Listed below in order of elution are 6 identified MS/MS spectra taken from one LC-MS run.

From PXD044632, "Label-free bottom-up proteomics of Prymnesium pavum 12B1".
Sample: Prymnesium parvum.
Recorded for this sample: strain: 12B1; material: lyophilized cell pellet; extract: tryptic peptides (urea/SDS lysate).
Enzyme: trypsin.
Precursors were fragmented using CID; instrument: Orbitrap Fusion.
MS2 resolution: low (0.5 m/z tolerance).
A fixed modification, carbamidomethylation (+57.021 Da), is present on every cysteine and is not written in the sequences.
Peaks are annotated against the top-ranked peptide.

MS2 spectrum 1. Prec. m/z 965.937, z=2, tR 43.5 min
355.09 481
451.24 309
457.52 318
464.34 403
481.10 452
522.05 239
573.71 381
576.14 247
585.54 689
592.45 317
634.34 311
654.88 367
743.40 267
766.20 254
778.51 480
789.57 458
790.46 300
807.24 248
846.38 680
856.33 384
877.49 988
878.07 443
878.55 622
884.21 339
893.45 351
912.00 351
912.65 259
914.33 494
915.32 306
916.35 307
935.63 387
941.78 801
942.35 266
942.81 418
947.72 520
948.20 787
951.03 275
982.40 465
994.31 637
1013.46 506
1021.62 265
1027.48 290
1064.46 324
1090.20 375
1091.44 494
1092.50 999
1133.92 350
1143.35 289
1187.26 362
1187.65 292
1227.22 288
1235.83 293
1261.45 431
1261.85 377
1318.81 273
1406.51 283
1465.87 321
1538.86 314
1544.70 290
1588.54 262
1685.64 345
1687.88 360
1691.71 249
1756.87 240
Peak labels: 464.34 is y4, 592.45 is y6 +GA, 877.49 is y11, 1261.45 is y17, 1318.81 is y18 +G, 1691.71 is y23, 846.38 is y23^2, 355.09 is b4, 1538.86 is b23, 1685.64 is b24 +F, 1756.87 is b25 +A, 1187.65 is y16-NH3, 451.24 is b6-H2O, 766.20 is b11-H2O
Peptide matches:
* APADGGGSGGGGGGVGGGGGGAAFAR (prob. 90%)
Modified residues: none | Formula: C77H119N29O30 | Calculated monoisotopic mass: 1929.8678 Da | Protein match: DUF7796 domain-containing protein (AB1Y20_007667, A0AB34IYC1) | Location: 385-410

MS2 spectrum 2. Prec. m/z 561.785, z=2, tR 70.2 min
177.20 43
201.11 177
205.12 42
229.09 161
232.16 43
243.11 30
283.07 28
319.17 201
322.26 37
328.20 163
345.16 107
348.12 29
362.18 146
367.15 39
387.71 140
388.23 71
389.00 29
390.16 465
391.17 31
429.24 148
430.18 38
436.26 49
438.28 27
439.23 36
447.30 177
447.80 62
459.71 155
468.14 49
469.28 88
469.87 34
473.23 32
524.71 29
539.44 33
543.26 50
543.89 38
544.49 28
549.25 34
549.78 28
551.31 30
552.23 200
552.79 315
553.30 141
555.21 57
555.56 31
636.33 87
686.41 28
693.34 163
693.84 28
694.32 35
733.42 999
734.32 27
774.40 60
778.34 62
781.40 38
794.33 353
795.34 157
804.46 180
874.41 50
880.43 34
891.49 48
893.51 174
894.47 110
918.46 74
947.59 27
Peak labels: 232.16 is y2 +GR, 345.16 is y3 +L, 473.23 is y4 +Q, 636.33 is y5 +Y, 733.42 is y6 +P, 367.15 is y6^2, 804.46 is y7 +A, 918.46 is y8 +N, 459.71 is y8^2, 205.12 is b2 +GF, 319.17 is b3 +N, 390.16 is b4 +A, 778.34 is b7 +PYQ, 891.49 is b8 +L, 328.20 is y3-NH3, 469.28 is b5-H2O, 874.41 is b8-NH3, 362.18 is a4, 552.79 is parent-H2O^2, 391.17 is b4 isotope, 734.32 is y6 isotope
Peptide matches:
* GFNAPYQLGR (prob. 99%)
Modified residues: none | Formula: C51H75N15O14 | Calculated monoisotopic mass: 1121.5618 Da | Protein match: Protein phosphatase (AB1Y20_011671, A0AB34IJP8) | Location: 432-441

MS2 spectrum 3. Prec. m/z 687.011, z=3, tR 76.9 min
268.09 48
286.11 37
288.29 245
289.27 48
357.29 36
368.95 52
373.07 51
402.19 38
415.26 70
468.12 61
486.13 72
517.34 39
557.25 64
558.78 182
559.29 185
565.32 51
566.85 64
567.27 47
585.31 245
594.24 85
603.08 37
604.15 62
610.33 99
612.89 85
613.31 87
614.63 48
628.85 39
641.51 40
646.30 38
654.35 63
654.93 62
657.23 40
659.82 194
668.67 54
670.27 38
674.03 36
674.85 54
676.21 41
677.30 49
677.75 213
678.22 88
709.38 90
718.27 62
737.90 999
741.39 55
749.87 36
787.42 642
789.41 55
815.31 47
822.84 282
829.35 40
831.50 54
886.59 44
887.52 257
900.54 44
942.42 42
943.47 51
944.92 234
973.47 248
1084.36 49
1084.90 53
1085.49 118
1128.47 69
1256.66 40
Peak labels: 288.29 is y2 +LR, 566.85 is y9^2, 610.33 is y10^2 +S, 659.82 is y11^2 +V, 709.38 is y12^2 +V, 737.90 is y13^2 +G, 787.42 is y14^2 +V, 822.84 is y15^2 +A, 887.52 is y16^2 +E, 944.92 is y17^2 +D, 973.47 is y18^2 +G, 286.11 is b3 +LGD, 415.26 is b4 +E, 486.13 is b5 +A, 585.31 is b6 +V, 741.39 is b8 +GV, 886.59 is b17^2, 268.09 is b3-H2O
Peptide matches:
* LGDEAVGVVSTEEEREALR (prob. 99%)
Modified residues: none | Formula: C85H143N25O34 | Calculated monoisotopic mass: 2058.0229 Da | Protein match: Uncharacterized protein (AB1Y20_016997, A0AB34I833) | Location: 668-686

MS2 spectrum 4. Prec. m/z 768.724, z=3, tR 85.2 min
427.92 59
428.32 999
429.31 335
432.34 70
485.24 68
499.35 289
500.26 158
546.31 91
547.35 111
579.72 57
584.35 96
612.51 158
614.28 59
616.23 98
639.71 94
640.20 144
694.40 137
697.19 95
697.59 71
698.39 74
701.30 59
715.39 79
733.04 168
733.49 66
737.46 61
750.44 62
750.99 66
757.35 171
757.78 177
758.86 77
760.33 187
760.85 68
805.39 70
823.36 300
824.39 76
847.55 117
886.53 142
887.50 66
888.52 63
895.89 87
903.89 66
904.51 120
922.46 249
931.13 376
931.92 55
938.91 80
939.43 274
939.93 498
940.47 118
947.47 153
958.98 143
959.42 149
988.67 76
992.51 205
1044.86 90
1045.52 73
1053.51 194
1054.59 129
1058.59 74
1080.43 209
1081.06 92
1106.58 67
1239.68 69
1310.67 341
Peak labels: 428.32 is y4, 499.35 is y5 +A, 612.51 is y6 +L, 886.53 is y8 +NC, 760.85 is y14^2, 584.35 is b5, 697.59 is b6 +L, 939.43 is b17^2, 429.31 is y4 isotope, 887.50 is y8 isotope
Peptide matches:
* KDINILSNASCTTNCLAPLAK (prob. 90%)
Modified residues: only the fixed ones | Formula: C96H166N28O33S2 | Calculated monoisotopic mass: 2303.1614 Da

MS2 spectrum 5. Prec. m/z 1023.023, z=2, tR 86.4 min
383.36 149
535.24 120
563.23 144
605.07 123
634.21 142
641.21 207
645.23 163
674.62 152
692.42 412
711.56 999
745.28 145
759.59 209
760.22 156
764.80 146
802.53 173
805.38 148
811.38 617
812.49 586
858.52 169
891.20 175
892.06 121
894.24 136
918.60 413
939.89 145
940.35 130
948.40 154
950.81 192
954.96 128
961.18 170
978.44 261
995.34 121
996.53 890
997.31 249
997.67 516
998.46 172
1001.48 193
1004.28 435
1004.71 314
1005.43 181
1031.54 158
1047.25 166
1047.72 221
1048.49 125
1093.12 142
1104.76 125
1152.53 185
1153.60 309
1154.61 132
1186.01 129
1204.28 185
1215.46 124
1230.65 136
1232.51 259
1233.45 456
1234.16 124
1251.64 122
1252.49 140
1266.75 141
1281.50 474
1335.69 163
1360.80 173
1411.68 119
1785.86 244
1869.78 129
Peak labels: 605.07 is y7, 692.42 is y8 +S, 805.38 is y9 +I, 918.60 is y10 +L, 1031.54 is y11 +L, 1230.65 is y13 +QA, 383.36 is b4-H2O, 996.53 is b10-H2O, 1335.69 is b13-H2O
Peptide matches:
* SLSLDGQNQALLISGESGAGK (prob. 90%)
Modified residues: none | Formula: C85H145N25O33 | Calculated monoisotopic mass: 2044.0437 Da | Protein match: Myosin-1 (AB1Y20_021645, A0AB34JIV0) | Location: 268-288

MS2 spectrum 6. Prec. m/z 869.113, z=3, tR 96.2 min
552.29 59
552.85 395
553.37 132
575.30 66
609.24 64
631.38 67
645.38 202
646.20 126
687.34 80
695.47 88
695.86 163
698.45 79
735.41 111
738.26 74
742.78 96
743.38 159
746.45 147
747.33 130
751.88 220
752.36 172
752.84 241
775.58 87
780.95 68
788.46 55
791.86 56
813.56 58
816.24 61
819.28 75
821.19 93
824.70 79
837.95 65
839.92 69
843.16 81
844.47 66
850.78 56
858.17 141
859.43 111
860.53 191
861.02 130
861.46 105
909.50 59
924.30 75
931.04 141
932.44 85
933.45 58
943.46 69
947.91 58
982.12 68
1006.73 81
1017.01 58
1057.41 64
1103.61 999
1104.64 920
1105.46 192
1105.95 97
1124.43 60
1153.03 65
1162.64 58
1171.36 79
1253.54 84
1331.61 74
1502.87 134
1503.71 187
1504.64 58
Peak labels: 645.38 is y7, 746.45 is y8 +T, 859.43 is y9 +I, 1103.61 is y11 +PF, 909.50 is y18^2, 788.46 is b8, 932.44 is b10 +GS, 1162.64 is b12 +TE, 695.47 is b14^2 +IN, 1502.87 is b15 +L, 751.88 is b15^2, 743.38 is b15-NH3^2 or b15-H2O^2, 933.45 is b10 isotope
Peptide matches:
* AKTELSSAGSTEINLPFITADASGPK (prob. 90%)
Modified residues: none | Formula: C113H185N29O41 | Calculated monoisotopic mass: 2604.3283 Da | Protein match: Uncharacterized protein (AB1Y20_008912, A0AB34K312) | Location: 302-327